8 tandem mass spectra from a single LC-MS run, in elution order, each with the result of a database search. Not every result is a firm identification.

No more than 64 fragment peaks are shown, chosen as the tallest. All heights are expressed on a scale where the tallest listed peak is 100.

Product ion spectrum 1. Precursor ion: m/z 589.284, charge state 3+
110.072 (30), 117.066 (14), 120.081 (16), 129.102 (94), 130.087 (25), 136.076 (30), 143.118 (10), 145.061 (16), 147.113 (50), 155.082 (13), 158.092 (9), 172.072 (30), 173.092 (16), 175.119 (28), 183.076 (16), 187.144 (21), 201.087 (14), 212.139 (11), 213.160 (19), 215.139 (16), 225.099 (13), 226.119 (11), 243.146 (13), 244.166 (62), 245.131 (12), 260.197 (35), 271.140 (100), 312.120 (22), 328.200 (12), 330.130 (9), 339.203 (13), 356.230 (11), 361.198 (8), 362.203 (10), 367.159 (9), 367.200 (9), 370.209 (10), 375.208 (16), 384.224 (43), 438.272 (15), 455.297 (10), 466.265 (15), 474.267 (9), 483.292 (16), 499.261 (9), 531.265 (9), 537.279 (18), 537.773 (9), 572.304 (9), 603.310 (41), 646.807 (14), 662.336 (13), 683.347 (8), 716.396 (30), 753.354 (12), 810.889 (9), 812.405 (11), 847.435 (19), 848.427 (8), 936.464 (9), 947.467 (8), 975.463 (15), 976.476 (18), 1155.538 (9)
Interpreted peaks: 110.072 imm(H) | 117.066 a2 | 120.081 imm(F) | 129.102 y1-H2O | 130.087 y1-NH3 | 136.076 imm(Y) | 145.061 b2 | 147.113 y1 | 173.092 y3-NH3++ | 362.203 y3 | 499.261 y4 | 646.807 y11++ | 662.336 y5 | 810.889 y15++ | 1155.538 y10
Shortlist:
1. GSSGAIHSTGFTYHSQK picked at isotope +1, 90%
Theoretical neutral mass: 1763.8227 Da
Protein's organism: Tenebrio molitor

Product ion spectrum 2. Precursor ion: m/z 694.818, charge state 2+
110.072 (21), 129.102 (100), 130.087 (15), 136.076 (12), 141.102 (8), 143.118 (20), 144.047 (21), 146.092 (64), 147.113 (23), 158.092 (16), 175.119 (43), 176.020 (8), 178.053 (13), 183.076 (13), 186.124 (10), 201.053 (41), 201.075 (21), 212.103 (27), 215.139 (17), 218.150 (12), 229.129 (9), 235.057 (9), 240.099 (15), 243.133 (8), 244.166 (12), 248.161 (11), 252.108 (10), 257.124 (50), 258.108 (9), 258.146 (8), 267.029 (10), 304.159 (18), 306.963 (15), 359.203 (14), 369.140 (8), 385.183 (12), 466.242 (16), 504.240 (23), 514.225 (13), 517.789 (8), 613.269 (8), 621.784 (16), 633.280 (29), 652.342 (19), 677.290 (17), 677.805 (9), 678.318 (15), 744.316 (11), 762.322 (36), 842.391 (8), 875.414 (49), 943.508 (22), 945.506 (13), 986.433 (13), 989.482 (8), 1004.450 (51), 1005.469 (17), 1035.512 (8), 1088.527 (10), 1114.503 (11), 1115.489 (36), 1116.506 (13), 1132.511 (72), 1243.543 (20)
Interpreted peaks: 158.092 y1-NH3 | 175.119 y1 | 215.139 internal-EL-CO | 229.129 a2 | 240.099 b2-NH3 | 243.133 internal-EL | 257.124 b2 | 258.108 internal-QE | 304.159 y2 | 385.183 b3 | 504.240 y4 | 514.225 b4 | 621.784 y10-H2O++ | 633.280 y5 | 744.316 y6-H2O | 762.322 y6 | 875.414 y7 | 986.433 y8-H2O | 1004.450 y8 | 1114.503 y9-H2O | 1115.489 y9-NH3 | 1132.511 y9 | 1243.543 y10-NH3
Shortlist:
1. [+57.0215]-AQQELEEAEER, 70%
2. something unlisted, 30%

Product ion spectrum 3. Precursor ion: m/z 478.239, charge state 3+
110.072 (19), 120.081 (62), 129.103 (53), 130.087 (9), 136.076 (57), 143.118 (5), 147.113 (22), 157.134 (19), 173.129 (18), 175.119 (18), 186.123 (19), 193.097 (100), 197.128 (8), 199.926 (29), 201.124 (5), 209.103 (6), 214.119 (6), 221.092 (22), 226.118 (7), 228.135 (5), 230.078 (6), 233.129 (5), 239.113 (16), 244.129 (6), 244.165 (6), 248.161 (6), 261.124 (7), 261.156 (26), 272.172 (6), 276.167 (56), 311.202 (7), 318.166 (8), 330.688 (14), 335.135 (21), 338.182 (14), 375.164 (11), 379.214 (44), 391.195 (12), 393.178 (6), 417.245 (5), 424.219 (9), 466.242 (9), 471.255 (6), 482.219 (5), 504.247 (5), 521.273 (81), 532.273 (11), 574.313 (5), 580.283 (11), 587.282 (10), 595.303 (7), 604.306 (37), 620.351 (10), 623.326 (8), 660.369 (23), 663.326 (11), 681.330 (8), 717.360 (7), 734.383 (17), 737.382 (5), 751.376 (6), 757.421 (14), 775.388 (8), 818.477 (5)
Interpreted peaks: 110.072 imm(H) | 120.081 imm(F) | 175.119 y1 | 239.113 b2 | 276.167 y2 | 338.182 b3 | 391.195 y3 | 466.242 b4 | 580.283 b5 | 587.282 y5-NH3 | 604.306 y5 | 663.326 b6-H2O | 681.330 b6 | 751.376 y6
Shortlist:
1. THVQNTFNVDTR picked at isotope +1, 99%
Theoretical neutral mass: 1430.6902 Da
Protein's organism: Tenebrio molitor

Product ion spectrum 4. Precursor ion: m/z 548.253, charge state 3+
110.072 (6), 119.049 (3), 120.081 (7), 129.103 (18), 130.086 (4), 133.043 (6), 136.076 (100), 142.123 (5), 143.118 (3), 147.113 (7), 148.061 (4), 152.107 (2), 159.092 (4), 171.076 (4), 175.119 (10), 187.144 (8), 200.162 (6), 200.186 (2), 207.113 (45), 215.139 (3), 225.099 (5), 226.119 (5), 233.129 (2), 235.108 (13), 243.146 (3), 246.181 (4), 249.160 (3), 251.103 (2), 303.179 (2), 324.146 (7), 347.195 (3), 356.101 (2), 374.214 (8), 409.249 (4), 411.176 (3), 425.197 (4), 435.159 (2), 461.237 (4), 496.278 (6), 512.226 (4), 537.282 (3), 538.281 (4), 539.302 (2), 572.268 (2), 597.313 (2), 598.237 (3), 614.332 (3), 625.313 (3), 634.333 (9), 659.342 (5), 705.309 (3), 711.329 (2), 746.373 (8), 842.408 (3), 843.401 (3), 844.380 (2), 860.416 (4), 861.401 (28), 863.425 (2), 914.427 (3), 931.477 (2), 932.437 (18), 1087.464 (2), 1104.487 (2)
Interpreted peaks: 110.072 imm(H) | 148.061 y1 | 159.092 imm(W) | 187.144 a2 | 215.139 b2 | 347.195 y3 | 461.237 y4 | 538.281 b4 | 572.268 y5-H2O | 597.313 a5 | 625.313 b5 | 705.309 y6 | 1087.464 y10-NH3 | 1104.487 y10
Shortlist:
1. LTWHSPTNDENKAE picked at isotope +1, 75%
2. something unlisted, 25%

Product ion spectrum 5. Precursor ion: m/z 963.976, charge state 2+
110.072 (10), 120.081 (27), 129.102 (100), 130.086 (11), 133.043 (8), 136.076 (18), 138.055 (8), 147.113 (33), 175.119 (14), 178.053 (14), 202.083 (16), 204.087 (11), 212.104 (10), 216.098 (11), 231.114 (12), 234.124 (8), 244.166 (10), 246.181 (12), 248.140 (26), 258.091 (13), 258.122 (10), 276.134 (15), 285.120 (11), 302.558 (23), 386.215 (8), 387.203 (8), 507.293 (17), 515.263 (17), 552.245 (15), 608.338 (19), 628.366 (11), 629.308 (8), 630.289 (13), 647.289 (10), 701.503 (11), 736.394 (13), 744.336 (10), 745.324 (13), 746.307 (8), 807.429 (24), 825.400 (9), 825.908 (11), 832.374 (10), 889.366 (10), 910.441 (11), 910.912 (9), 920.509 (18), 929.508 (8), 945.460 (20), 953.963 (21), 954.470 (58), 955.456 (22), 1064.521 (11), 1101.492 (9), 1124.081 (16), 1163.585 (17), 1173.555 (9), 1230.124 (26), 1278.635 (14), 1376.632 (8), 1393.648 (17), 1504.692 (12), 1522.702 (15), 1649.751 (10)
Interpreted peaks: 120.081 imm(F) | 129.102 y1-H2O | 130.086 y1-NH3 | 147.113 y1 | 216.098 internal-TN | 246.181 y2 | 248.140 a2 | 258.122 b2-H2O | 276.134 b2 | 386.215 b3-H2O | 387.203 b3-NH3 | 507.293 y4 | 515.263 b4-NH3 | 608.338 y5 | 629.308 b5-H2O | 630.289 b5-NH3 | 736.394 y6 | 744.336 b6-H2O | 745.324 b6-NH3 | 807.429 y7 | 825.400 y14++ | 825.908 y14++ iso1 | 920.509 y8 | 953.963 prec-H2O++ | 954.470 prec-NH3++ | 1101.492 b9-NH3 | 1163.585 y10 | 1278.635 y11 | 1376.632 y12-NH3 | 1393.648 y12 | 1504.692 y13-NH3
Shortlist:
1. QFKQDDNELAQTNFVK picked at isotope +2, 99%
Theoretical neutral mass: 1923.9327 Da
Protein's organism: Tenebrio molitor

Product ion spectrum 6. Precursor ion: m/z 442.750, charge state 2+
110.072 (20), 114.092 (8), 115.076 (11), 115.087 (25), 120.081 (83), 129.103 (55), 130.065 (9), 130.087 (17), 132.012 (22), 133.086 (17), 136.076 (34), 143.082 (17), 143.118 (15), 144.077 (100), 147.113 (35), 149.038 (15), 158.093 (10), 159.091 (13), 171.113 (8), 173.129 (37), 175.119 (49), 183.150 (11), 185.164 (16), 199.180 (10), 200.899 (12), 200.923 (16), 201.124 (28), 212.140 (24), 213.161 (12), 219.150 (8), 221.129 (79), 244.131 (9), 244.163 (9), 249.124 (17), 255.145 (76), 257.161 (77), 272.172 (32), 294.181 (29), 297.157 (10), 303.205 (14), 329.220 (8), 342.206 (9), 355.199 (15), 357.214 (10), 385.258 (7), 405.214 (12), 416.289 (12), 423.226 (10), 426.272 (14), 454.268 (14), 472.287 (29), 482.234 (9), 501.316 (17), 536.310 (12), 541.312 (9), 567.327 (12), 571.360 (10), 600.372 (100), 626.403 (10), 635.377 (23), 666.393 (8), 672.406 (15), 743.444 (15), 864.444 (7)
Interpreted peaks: 120.081 imm(F) | 129.103 y1-H2O | 130.087 y1-NH3 | 147.113 y1 | 221.129 a2 | 249.124 b2 | 294.181 y2 | 342.206 internal-VIE | 405.214 y3-H2O | 423.226 y3 | 536.310 y4 | 635.377 y5
Shortlist:
1. TFVIEFK picked at isotope +1, 90%
Theoretical neutral mass: 882.4851 Da
Protein's organism: Tenebrio molitor

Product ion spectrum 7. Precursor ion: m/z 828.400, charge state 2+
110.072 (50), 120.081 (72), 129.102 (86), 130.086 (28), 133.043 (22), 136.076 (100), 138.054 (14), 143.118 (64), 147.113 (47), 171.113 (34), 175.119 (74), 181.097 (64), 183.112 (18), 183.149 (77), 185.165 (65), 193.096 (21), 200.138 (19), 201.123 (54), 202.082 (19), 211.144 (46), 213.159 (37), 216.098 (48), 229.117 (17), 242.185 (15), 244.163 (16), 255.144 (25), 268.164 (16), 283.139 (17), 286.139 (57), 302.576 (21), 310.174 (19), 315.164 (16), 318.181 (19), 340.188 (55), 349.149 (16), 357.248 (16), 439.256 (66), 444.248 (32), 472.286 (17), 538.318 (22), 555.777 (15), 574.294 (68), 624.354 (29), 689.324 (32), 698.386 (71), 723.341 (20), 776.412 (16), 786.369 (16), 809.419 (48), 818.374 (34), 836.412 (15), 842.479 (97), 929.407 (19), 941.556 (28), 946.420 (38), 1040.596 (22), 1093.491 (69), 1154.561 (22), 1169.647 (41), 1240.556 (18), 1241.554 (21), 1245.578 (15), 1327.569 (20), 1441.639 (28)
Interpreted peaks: 120.081 imm(F) | 175.119 y1 | 185.165 a2 | 213.159 b2 | 286.139 internal-DGL | 310.174 b3-NH3 | 349.149 internal-NSF | 574.294 y5 | 689.324 y6 | 818.374 y7 | 929.407 y8-NH3 | 946.420 y8 | 1093.491 y9 | 1240.556 y10 | 1241.554 y10 iso1 | 1441.639 y12
Shortlist:
1. IVNSFFQEDGLNDR picked at isotope +2, 99%
Theoretical neutral mass: 1652.7794 Da
Protein's organism: Tenebrio molitor

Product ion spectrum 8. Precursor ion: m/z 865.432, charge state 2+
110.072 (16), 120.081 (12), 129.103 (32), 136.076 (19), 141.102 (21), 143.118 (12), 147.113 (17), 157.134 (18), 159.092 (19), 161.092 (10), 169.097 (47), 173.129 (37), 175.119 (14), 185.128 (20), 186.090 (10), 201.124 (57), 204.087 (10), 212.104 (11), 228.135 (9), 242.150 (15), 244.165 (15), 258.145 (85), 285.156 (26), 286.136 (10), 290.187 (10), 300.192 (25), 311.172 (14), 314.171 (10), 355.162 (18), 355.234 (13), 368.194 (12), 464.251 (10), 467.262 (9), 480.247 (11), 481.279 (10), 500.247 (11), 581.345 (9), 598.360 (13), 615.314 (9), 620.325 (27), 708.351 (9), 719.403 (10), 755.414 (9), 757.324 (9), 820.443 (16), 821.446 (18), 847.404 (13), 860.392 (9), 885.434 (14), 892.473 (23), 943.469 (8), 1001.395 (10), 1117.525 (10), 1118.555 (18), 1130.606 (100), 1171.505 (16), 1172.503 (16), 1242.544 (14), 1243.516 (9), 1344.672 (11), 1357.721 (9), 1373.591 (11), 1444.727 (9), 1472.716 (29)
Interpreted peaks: 110.072 imm(H) | 157.134 a2 | 159.092 imm(W) | 161.092 y2 | 185.128 b2 | 258.145 y3 | 314.171 b3 | 355.162 internal-PEQ | 368.194 y4-H2O | 500.247 b4 | 755.414 b7 | 892.473 b8 | 1117.525 y11 | 1118.555 b10 | 1344.672 b12 | 1444.727 a13 | 1472.716 b13
Shortlist:
1. ALEWIAAHPEPEQPAA, 99%
Theoretical neutral mass: 1728.8471 Da
Protein's organism: Tenebrio molitor
Specificity: one end was not made by the enzyme

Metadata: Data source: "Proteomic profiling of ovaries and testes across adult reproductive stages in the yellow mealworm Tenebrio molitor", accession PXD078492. Species: Tenebrio molitor. Conditions of this sample: material: ovary; time: 1 days post-eclosion. Proteolytic enzyme: trypsin. The measurements used Q Exactive HF as the mass spectrometer and HCD for fragmentation.